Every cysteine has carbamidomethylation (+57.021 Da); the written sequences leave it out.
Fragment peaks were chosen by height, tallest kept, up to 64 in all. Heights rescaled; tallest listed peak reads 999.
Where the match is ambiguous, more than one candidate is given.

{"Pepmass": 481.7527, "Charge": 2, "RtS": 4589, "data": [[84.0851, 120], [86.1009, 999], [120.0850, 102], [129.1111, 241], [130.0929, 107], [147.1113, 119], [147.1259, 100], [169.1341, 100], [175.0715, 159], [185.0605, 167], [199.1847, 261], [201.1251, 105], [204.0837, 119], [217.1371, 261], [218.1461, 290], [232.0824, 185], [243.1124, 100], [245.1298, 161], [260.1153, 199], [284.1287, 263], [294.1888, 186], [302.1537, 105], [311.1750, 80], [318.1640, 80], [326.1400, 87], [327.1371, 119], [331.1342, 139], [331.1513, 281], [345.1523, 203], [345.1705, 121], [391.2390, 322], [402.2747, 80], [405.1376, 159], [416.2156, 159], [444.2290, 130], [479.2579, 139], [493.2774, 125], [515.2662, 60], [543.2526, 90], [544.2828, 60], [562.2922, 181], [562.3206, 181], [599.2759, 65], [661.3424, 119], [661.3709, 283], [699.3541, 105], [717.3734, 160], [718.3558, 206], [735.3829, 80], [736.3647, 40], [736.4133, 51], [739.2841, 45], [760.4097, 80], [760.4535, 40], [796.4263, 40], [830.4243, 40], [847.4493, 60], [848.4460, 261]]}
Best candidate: DSVVCALAK (firm, 99%)
Modifications: only the fixed ones
Formula: C40H71N11O14S
Precursor error: +0.6 ppm
Share of listed intensity explained: 17%
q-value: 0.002
Fragment ions: 147.11 (y1) | 218.15 (y2) | 402.27 (y4) | 562.29 (y5) | 661.37 (y6) | 760.45 (y7) | 201.13 (y2-NH3) | 284.13 (b3-H2O) | 175.07 (a2)

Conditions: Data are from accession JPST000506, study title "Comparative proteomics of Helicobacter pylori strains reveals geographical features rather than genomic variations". The sample: organism: Helicobacter pylori. The peptides result from digestion with trypsin.